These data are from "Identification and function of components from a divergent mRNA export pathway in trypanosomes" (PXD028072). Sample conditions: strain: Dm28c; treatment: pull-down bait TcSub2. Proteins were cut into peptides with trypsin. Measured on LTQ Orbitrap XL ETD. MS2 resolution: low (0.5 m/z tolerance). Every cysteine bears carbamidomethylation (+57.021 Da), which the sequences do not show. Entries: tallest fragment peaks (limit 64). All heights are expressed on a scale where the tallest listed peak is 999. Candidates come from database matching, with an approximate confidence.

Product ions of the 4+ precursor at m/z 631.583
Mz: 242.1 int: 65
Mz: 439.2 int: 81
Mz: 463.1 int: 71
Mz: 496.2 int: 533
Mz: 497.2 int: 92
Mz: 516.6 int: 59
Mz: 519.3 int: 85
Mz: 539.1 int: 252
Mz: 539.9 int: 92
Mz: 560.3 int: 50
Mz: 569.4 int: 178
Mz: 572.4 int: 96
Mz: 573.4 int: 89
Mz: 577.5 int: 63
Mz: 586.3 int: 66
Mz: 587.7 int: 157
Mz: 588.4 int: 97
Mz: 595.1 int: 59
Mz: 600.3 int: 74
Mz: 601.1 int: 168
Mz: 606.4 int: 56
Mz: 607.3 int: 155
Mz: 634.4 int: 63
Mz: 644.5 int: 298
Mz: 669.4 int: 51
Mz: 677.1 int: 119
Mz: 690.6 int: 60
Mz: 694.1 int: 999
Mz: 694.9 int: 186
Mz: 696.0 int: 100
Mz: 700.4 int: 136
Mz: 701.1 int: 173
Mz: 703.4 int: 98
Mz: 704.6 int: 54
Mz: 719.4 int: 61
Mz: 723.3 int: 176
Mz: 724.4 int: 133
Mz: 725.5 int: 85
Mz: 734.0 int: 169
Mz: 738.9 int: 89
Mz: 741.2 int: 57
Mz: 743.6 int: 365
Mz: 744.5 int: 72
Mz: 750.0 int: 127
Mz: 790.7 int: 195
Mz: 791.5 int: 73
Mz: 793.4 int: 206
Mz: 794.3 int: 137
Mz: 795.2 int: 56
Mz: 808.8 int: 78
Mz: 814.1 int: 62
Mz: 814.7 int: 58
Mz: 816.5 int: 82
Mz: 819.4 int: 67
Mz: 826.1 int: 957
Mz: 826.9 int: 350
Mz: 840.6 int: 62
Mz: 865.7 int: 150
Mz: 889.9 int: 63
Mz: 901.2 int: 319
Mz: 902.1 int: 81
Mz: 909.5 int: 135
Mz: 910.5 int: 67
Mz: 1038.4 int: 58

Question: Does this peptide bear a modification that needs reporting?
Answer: No modification to report.

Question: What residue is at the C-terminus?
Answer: Lysine, written K.

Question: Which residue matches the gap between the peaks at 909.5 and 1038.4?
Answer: gap=128.9; residue=glutamate (E); residue mass=129.0

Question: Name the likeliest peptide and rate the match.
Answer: GHKIENVAEVPLVVEDAVQGYEK, 99%

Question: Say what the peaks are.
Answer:
- b13^2, 694.1
- y4, 496.2
- b14^2, 743.6
- b17^2, 901.2
- b12^2, 644.5
- b15^3 or b10^2, 539.1
- y10^2, 569.4
- y6, 723.3
- b17^3, 601.1
- b11^2, 587.7
- y5-NH3, 607.3
- b16^2, 865.7
- y8, 909.5
- y4 isotope, 497.2
- y3, 439.2
- y8 isotope, 910.5
- y9, 1038.4

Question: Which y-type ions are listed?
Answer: y3, y4, y6, y8, y9 and y10.

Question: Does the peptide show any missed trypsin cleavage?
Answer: 1: after K3.